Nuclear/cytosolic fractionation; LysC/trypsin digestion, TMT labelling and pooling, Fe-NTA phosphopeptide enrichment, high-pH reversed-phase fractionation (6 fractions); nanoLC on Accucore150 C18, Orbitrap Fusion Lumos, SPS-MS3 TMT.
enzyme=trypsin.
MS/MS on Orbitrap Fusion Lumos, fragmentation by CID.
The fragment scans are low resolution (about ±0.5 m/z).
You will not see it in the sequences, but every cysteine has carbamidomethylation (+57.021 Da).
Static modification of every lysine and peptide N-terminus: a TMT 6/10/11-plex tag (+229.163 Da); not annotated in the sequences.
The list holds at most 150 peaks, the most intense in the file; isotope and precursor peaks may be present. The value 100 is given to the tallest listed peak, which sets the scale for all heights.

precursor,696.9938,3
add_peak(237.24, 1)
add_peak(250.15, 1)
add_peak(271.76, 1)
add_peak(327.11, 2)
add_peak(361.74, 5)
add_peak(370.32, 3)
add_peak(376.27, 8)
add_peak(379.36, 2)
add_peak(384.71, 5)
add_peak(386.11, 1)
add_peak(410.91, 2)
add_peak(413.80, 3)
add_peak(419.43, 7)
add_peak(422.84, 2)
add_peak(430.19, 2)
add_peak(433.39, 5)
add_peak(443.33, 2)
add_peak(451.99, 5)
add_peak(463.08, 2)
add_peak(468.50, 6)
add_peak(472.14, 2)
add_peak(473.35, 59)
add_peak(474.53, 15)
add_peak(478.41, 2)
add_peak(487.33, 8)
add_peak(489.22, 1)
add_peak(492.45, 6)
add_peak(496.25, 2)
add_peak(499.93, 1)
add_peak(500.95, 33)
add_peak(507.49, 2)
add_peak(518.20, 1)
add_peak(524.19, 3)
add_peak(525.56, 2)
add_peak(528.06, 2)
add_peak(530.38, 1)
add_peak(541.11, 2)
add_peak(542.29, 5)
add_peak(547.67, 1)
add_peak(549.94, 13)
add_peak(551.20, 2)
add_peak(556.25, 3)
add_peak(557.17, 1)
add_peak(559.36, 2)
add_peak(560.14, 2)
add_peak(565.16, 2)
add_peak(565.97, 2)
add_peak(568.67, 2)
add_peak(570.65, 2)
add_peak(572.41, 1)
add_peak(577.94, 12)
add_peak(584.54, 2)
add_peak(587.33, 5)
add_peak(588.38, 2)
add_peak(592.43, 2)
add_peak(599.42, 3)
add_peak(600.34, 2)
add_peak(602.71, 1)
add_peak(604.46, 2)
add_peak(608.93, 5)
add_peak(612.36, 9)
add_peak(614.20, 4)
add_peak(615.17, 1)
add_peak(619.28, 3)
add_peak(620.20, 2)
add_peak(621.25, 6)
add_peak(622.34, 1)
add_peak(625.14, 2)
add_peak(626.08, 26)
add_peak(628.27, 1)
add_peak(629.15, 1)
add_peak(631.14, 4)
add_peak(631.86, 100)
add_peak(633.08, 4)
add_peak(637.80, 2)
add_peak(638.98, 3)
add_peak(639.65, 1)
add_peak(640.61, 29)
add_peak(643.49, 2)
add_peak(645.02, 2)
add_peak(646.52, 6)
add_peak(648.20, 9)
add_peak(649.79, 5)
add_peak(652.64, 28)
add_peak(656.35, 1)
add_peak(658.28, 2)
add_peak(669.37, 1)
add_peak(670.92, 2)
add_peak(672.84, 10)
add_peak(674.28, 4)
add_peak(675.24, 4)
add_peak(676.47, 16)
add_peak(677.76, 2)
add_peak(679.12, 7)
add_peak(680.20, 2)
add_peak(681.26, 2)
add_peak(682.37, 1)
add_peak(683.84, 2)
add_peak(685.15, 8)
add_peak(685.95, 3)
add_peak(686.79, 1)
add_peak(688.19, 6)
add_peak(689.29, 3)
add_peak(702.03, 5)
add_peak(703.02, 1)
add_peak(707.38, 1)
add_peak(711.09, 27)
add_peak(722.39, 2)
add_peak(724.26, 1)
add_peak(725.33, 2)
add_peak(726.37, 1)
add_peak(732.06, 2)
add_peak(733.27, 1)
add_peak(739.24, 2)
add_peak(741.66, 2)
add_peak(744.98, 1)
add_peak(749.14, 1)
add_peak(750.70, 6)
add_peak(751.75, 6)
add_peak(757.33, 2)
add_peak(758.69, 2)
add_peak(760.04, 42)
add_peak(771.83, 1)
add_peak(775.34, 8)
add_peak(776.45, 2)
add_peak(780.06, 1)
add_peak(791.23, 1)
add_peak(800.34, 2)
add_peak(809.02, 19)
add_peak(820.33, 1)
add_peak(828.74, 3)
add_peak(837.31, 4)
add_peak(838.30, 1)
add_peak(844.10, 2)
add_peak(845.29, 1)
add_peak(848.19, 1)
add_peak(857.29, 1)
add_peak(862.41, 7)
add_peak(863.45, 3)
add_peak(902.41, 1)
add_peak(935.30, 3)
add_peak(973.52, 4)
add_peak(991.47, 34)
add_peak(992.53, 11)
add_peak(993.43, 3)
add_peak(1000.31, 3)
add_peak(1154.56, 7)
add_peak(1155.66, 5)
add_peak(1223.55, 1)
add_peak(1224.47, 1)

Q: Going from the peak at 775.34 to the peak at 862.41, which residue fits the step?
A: The spacing of 87.07 matches serine (S), whose residue mass is 87.03.

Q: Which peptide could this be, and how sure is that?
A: LMLSTSEYS[Phospho]QS[Phospho]PK, 99%

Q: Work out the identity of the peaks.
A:
- 376.27: y1+
- 473.35: y2+
- 474.53: y2+ isotope
- 500.95: y6-H3PO4++
- 542.29: y3-H3PO4+
- 549.94: y6++
- 577.94: b8++
- 587.33: b3+
- 588.38: b3+ isotope
- 612.36: b9-H3PO4++
- 640.61: y3+
- 674.28: b4+
- 676.47: b10-H3PO4++
- 760.04: b11-H3PO4++
- 775.34: b5+
- 776.45: b5+ isotope
- 837.31: y5-H3PO4+
- 838.30: y5-H3PO4+ isotope
- 862.41: b6+
- 863.45: b6+ isotope
- 935.30: y5+
- 991.47: b7+
- 992.53: b7+ isotope
- 1154.56: b8+
- 1155.66: b8+ isotope